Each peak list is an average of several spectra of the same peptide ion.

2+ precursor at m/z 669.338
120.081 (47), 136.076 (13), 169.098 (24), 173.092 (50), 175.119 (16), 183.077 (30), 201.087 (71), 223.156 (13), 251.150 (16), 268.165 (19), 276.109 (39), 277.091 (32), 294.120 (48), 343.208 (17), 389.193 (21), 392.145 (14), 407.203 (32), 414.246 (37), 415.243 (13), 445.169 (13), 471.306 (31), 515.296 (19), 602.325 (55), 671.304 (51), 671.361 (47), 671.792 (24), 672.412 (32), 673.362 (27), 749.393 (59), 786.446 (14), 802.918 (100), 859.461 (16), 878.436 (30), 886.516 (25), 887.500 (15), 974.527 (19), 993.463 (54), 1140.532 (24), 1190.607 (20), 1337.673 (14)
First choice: FSESTISDKPAR
Certainty: 99%
Modifications: none | Chemical formula: C57H92N16O21 | Theoretical neutral mass: 1336.6623 Da | Intensity explained: 18% | Residues whose order the peaks leave open: S2-E3, S7-D8, P10-A11
Annotation: 120.081 [F immonium], 175.119 [y(1)+], 343.208 [y(3)+], 471.306 [y(4)+], 673.362 [y(6)+], 786.446 [y(7)+], 887.500 [y(8)+], 974.527 [y(9)+], 1190.607 [y(11)+], 1337.673 [p+]

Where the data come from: The sample comes from Escherichia coli. The spectra were recorded with HCD fragmentation.